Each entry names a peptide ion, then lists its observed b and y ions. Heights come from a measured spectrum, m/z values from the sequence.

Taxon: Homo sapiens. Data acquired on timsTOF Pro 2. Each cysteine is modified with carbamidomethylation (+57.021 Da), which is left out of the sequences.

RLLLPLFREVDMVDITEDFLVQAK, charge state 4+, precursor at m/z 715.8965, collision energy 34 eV
<peaks>
346.208 ... 3176 (y3)
383.277 ... 2196 (b3)
445.277 ... 10000 (y4)
496.361 ... 3384 (b4)
505.337 ... 3293 (b8 2+)
558.361 ... 3621 (y5)
619.393 ... 1543 (b10 2+)
676.906 ... 3562 (b11 2+)
705.429 ... 2522 (y6)
742.426 ... 5312 (b12 2+)
791.961 ... 2759 (b13 2+)
820.456 ... 6113 (y7)
849.474 ... 7271 (b14 2+)
853.566 ... 2729 (b7)
906.016 ... 3738 (b15 2+)
949.499 ... 2344 (y8)
1021.061 ... 297 (b17 2+)
1050.547 ... 4836 (y9)
1078.575 ... 4185 (b18 2+)
1152.109 ... 2522 (b19 2+)
1208.651 ... 2018 (b20 2+)
1258.185 ... 2285 (b21 2+)
1278.658 ... 2167 (y11)
</peaks>

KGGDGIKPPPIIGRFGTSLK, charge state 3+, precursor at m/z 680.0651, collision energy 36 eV
<peaks>
260.197 ... 5835 (y2)
358.172 ... 5610 (b4)
377.216 ... 7388 (b8 2+)
415.194 ... 6665 (b5)
528.278 ... 5889 (b6)
530.811 ... 5054 (b11 2+)
587.353 ... 5557 (b12 2+)
594.859 ... 6001 (y11 2+)
643.385 ... 7056 (y12 2+)
652.366 ... 4556 (y6)
656.373 ... 7891 (b7)
691.911 ... 10000 (y13 2+)
693.914 ... 5444 (b14 2+)
753.425 ... 9277 (b8)
755.959 ... 4944 (y14 2+)
795.959 ... 5610 (b16 2+)
841.012 ... 1166 (y16 2+)
846.483 ... 4666 (b17 2+)
850.478 ... 5000 (b9)
865.489 ... 3667 (y8)
889.999 ... 4834 (b18 2+)
927.036 ... 3667 (y18 2+)
946.541 ... 6279 (b19 2+)
947.531 ... 3611 (b10)
955.547 ... 5225 (y19 2+)
978.573 ... 5444 (y9)
1060.615 ... 3833 (b11)
1188.710 ... 1000 (y11)
1285.763 ... 3279 (y12)
1382.815 ... 2778 (y13)
</peaks>

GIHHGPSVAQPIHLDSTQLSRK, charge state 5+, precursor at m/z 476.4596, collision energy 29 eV
<peaks>
251.630 ... 3723 (b5 2+)
303.214 ... 2446 (y2)
308.172 ... 3403 (b3)
343.672 ... 4326 (b7 2+)
390.246 ... 10000 (y3)
393.206 ... 5283 (b8 2+)
428.725 ... 4717 (b9 2+)
445.231 ... 5459 (b4)
492.754 ... 4114 (b10 2+)
502.252 ... 6348 (b5)
503.330 ... 4255 (y4)
524.293 ... 3369 (y9 2+)
592.823 ... 5640 (y10 2+)
631.389 ... 2234 (y5)
649.365 ... 5957 (y11 2+)
686.337 ... 5566 (b7)
697.891 ... 4185 (y12 2+)
732.436 ... 1915 (y6)
785.405 ... 2588 (b8)
819.468 ... 2021 (y7)
823.924 ... 4680 (b16 2+)
856.442 ... 2092 (b9)
874.447 ... 2837 (b17 2+)
934.495 ... 886 (y8)
984.501 ... 2234 (b10)
1047.579 ... 3369 (y9)
1184.638 ... 993 (y10)
1194.638 ... 2517 (b12)
1297.722 ... 1348 (y11)
</peaks>

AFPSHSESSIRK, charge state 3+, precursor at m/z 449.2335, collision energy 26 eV
<peaks>
219.113 ... 9487 (b2)
360.206 ... 8384 (y6 2+)
416.298 ... 3823 (y3)
472.251 ... 8750 (y8 2+)
515.767 ... 8164 (y9 2+)
564.294 ... 10000 (y10 2+)
590.362 ... 8086 (y5)
637.828 ... 9561 (y11 2+)
719.405 ... 1838 (y6)
806.437 ... 5293 (y7)
</peaks>